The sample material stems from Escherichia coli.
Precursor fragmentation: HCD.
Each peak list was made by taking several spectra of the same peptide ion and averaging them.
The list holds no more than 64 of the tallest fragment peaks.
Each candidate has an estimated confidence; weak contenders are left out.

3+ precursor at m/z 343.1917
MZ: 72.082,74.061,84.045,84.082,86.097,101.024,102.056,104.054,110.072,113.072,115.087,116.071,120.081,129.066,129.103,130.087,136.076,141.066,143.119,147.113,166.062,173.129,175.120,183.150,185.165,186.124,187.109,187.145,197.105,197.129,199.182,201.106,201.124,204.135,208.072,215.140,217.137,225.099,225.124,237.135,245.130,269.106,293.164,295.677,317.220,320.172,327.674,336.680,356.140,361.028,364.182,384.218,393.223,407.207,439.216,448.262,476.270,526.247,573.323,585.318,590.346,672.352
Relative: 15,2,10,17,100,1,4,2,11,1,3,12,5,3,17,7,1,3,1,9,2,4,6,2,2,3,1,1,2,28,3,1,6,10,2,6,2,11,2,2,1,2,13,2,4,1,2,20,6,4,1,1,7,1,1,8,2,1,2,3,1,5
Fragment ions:
y1 2+	74.061
immonium E-H2O	84.045
immonium K-NH3	84.082
immonium L/I	86.097
a1	102.056
immonium M	104.054
immonium H	110.072
y1-H2O	129.103
y1-NH3	130.087
y1	147.113
internal LS-CO	173.129
y2-H2O	186.124
y2-NH3	187.109
internal SH-CO	197.105
internal LS	201.124
y2	204.135
a2	215.140
internal MI-CO	217.137
internal SH	225.099
b2-H2O	225.124
internal MI	245.130
internal HM	269.106
y5 2+	293.164
y3	317.220
y6-H2O 2+	327.674
y6 2+	336.680
internal SHM	356.140
y7-H2O 2+	384.218
y7 2+	393.223
internal HMIG	439.216
y4	448.262
y5	585.318
y6	672.352
First choice: ELLSHMIGK
Probability: 99%
Calculated mass: 1026.5532 Da
Bonds covered: 7 of 8
Order taken from the database: E1-L2